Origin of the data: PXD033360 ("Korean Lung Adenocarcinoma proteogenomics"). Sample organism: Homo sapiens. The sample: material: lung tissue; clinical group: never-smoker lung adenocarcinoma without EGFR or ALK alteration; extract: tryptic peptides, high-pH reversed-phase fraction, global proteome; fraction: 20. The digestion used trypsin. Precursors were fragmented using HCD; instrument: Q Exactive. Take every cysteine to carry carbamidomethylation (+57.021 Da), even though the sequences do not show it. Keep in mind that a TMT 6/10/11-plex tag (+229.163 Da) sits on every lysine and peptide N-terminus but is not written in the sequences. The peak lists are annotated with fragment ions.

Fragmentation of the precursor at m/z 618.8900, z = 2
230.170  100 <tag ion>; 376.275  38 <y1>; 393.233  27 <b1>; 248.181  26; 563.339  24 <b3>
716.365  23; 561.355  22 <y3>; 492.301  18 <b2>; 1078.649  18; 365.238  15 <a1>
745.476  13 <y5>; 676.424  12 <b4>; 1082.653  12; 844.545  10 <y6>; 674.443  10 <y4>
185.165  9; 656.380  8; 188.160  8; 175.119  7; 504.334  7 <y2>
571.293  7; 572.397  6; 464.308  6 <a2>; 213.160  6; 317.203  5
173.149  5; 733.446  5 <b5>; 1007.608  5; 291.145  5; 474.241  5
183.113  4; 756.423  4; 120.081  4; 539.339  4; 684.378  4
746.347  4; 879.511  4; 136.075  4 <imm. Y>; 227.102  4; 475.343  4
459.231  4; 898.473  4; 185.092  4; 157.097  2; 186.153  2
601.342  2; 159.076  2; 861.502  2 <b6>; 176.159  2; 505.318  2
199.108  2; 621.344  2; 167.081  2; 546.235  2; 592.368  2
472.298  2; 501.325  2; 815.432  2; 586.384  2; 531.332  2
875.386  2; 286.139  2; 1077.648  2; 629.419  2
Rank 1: YVAIGQK
ID confidence: near certain, 99%
Not ruled out: none close
PTMs: only the fixed ones; Molecular formula: C52[13C]8H99N11[15N]2O14; Calculated mass: 1235.7644 Da; Neutral mass: 1235.765 Da; Cleavage: one end was not made by the enzyme